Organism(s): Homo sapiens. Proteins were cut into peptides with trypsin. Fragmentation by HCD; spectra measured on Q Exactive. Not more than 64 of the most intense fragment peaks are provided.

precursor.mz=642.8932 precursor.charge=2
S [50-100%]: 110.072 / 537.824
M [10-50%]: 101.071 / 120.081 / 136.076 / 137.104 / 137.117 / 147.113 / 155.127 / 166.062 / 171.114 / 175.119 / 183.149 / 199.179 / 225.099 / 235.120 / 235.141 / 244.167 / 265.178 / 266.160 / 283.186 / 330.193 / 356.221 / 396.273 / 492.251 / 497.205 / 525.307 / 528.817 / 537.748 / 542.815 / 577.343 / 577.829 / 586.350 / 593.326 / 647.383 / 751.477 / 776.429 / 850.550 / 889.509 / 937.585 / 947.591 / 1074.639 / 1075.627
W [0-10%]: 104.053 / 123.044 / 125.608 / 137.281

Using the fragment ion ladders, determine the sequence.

Since the precursor at m/z 642.8932 has charge 2+, its neutral mass is 1283.772 Da.

The y series is read from the C-terminus and starts from water plus a proton (19.018):
y1 155.127: +136.109 = K(+8.01)
y2 283.186: +128.059 = Q
y3 396.273: +113.087 = L/I
y4 525.307: +129.034 = E
y6 751.477: +226.170 = perhaps L/I + L/I
y7 850.550: +99.073 = V
y8 937.585: +87.035 = S
y9 1074.639: +137.054 = H
Beyond the last y ion, up to the whole peptide (MH+): 210.14 = tentatively L/I + P, order unknown

b series | from N-terminus | start H+ (1.007):
b? 647.383: +646.376 = a gap that this step does not resolve
b? 889.509: +242.126 = tentatively E + L/I, or K + N, order unknown
Taking water and the last b ion from MH+ leaves 377.26 = a gap that this step does not resolve

Between the cleavages of b 647.383 and y 751.477, by the precursor mass: 113.07 = L/I
Between the cleavages of b 647.383 and y 525.307, by the precursor mass: 113.10 = L/I

Result: <gap 210.14>HSVLLELQK(+8), incomplete where a mass is shown. Any L could be I.

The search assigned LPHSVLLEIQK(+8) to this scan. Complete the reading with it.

- LP: calculated 210.137, observed 210.14
Peptide mass: 1283.769 Da (calculated).

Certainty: 99%
What each peak is:
101.071,Q immonium
110.072,H immonium
137.117,y1-H2O+
155.127,y1+
183.149,a2+
225.099,int(HS)
235.120,int(PH)
266.160,y2-NH3+
283.186,y2+
330.193,b3-H2O+
396.273,y3+
525.307,y4+
528.817,y9-H2O++
537.824,y9++
577.343,y10-H2O++
577.829,y10-NH3++
586.350,y10++
647.383,b6+
751.477,y6+
850.550,y7+
889.509,b8+
937.585,y8+
1074.639,y9+